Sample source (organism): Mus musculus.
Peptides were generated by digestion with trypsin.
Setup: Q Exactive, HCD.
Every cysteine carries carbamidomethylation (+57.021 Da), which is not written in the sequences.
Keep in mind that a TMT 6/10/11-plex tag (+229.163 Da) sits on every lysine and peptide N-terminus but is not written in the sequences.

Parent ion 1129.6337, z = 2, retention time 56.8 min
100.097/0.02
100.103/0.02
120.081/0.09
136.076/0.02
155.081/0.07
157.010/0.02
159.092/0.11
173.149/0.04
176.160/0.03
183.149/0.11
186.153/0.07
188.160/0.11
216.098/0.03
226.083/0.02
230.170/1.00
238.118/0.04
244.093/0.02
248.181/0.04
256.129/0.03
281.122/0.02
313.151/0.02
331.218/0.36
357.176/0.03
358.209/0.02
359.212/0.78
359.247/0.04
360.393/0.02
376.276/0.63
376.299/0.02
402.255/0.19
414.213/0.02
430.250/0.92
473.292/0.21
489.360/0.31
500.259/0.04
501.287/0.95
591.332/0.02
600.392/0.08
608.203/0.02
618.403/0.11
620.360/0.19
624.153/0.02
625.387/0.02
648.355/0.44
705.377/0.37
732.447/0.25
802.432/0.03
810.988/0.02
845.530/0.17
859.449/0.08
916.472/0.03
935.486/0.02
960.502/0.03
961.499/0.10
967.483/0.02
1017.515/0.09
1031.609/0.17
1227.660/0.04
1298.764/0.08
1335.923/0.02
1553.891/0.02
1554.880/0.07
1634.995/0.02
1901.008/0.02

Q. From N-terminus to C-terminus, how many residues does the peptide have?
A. Residue count: 17.

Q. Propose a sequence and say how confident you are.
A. EAAFGPGTGPIWLNEIK
ID confidence: confident, 99%
Other possibilities: n/a

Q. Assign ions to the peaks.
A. 120.08 -> Imm-F, 155.08 -> internal GP, 159.09 -> Imm-W, 216.10 -> internal GTG, 226.08 -> internal NE-H2O, 230.17 -> intact tag, 238.12 -> internal PGT-H2O, 244.09 -> internal NE, 256.13 -> internal PGT, 313.15 -> internal GPGT, 331.22 -> a1, 357.18 -> internal LNE, 359.21 -> b1, 359.25 -> y1-NH3, 376.28 -> y1, 402.26 -> a2, 414.21 -> internal WLN, 430.25 -> b2, 473.29 -> a3, 489.36 -> y2, 501.29 -> b3, 600.39 -> y3-H2O, 618.40 -> y3, 620.36 -> a4, 648.36 -> b4, 705.38 -> b5, 732.45 -> y4, 802.43 -> b6, 845.53 -> y5, 859.45 -> b7, 960.50 -> b8, 1017.52 -> b9, 1031.61 -> y6, 1227.66 -> b11, 1298.76 -> y9, 1553.89 -> y12

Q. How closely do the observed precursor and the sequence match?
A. Compared with the calculated m/z (1129.6329), the error amounts to +0.7 ppm.

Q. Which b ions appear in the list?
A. b1, b2, b3, b4, b5, b6, b7, b8, b9 and b11.

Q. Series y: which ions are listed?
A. y1, y2, y3, y4, y5, y6, y9 and y12.

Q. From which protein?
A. Scavenger receptor cysteine-rich type 1 protein M130 (Cd163, Q2VLH6), residues 982 to 998.